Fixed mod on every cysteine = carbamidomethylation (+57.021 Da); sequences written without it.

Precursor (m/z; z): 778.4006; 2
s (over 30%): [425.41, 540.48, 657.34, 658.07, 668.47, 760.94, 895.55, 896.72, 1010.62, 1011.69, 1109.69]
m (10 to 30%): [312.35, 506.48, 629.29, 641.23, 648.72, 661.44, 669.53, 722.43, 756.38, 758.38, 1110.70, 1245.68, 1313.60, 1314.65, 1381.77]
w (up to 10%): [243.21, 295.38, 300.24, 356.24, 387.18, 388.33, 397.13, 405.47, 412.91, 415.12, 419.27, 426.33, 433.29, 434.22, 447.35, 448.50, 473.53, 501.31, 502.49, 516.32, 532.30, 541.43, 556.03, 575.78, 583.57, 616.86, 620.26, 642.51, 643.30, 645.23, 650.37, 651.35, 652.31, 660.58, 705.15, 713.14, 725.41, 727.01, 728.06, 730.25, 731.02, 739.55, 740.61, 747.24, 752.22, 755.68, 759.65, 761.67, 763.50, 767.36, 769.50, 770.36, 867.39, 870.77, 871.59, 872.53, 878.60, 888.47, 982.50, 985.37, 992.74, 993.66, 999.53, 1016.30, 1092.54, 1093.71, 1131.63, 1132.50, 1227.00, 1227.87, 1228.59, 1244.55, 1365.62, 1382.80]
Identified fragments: 243.21 (b2), 300.24 (b3), 312.35 (y2), 419.27 (a4), 425.41 (y3), 426.33 (y3 isotope), 447.35 (b4), 540.48 (y4), 541.43 (y4 isotope), 650.37 (y5-H2O), 657.34 (y11 2+), 661.44 (b6), 668.47 (y5), 669.53 (y5 isotope), 713.14 (y12-H2O 2+), 758.38 (b7-NH3), 763.50 (y6-H2O), 769.50 (prec-H2O 2+), 871.59 (b8-NH3), 878.60 (y7-NH3), 888.47 (b8), 895.55 (y7), 896.72 (y7 isotope), 999.53 (b9-NH3), 1010.62 (y8), 1011.69 (y8 isotope), 1109.69 (y9), 1110.70 (y9 isotope), 1131.63 (b10), 1381.77 (b12), 1382.80 (b12 isotope)
Possible peptides:
- IEGFVDNIQDIHR - very strong
Mods: none; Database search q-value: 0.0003; Measured neutral mass: 1554.787 Da; Order taken from the database: I1-E2, N7-I8

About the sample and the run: Experimental condition: material: root nodule bacteroids. Peptides were generated by digestion with trypsin. Measured on LTQ Orbitrap (CID). Fragments were measured at unit resolution, so match them within 0.5 m/z.